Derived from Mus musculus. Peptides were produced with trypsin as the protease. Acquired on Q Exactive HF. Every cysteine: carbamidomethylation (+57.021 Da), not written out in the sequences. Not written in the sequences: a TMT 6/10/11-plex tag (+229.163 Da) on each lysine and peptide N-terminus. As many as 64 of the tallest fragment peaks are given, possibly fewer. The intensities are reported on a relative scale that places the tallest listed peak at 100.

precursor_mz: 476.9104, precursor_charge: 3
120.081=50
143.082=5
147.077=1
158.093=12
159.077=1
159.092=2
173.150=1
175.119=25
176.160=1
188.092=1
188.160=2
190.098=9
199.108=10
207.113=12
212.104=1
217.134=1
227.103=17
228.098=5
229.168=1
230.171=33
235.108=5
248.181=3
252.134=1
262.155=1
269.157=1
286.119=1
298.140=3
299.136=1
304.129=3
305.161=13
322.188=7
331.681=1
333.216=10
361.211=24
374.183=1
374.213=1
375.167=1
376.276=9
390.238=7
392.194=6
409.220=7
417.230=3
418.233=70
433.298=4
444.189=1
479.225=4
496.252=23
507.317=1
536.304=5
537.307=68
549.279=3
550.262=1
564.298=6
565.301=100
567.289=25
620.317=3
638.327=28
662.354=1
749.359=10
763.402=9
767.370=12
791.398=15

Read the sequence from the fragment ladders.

The precursor m/z of 476.9104 at charge 3+ translates to a neutral mass of 1427.709 Da.

y-ion series, C-terminus onward, starting at 19.018 (water plus a proton):
y1 175.119: +156.101 = R
y2 322.188: +147.069 = F
y3 409.220: +87.032 = S
y4 496.252: +87.032 = S
y5 567.289: +71.037 = A
y6 638.327: +71.038 = A
y7 767.370: +129.043 = E
Delta (MH+ - last y): 661.35 = unidentified residues

b ladder from the N-terminus, baseline proton = 1.007:
b1 361.211: +360.204 = M with the terminal +229.16
b2 418.233: +57.022 = G
b3 565.301: +147.068 = F
b4 662.354: +97.053 = P
b5 791.398: +129.044 = E

So the match is MGFPEAASSFR, and its mass works out to 1427.707 Da.

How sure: confident
Matched peaks:
| m/z | ion |
|---|---|
| 120.081 | imm F |
| 143.082 | int AA |
| 158.093 | y1-NH3+ |
| 159.077 | int AS |
| 175.119 | y1+ |
| 199.108 | int PE-CO |
| 207.113 | int SF-CO |
| 227.103 | int PE |
| 230.171 | whole tag |
| 235.108 | int SF |
| 298.140 | int PEA |
| 305.161 | y2-NH3+ |
| 322.188 | y2+ |
| 333.216 | a1+ |
| 361.211 | b1+ |
| 390.238 | a2+ |
| 392.194 | y3-NH3+ |
| 409.220 | y3+ |
| 418.233 | b2+ |
| 479.225 | y4-NH3+ |
| 496.252 | y4+ |
| 537.307 | a3+ |
| 549.279 | y5-H2O+ |
| 550.262 | y5-NH3+ |
| 565.301 | b3+ |
| 567.289 | y5+ |
| 620.317 | y6-H2O+ |
| 638.327 | y6+ |
| 662.354 | b4+ |
| 749.359 | y7-H2O+ |
| 763.402 | a5+ |
| 767.370 | y7+ |
| 791.398 | b5+ |